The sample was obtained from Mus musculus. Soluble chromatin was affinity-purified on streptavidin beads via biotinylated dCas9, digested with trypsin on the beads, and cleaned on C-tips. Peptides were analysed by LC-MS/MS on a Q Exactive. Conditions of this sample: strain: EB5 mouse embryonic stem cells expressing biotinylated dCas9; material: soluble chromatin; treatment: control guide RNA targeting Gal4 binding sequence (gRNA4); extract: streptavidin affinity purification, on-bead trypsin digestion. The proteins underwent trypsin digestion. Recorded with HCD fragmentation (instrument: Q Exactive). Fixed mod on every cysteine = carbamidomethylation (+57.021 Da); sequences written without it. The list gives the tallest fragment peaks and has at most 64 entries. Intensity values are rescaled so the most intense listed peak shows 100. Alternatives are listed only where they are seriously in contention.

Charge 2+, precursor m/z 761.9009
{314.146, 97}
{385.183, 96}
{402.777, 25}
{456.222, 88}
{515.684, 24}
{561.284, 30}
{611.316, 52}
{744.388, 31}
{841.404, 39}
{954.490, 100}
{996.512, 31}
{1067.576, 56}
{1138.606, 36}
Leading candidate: [Carbamyl]-AAGAAAIITEPEHTK - about even
Fragment matches:
611.316,y(5)
841.404,y(7) +TE
954.490,y(8) +I
1067.576,y(9) +I
1138.606,y(10) +A
314.146,b(4)
385.183,b(5) +A
456.222,b(6) +A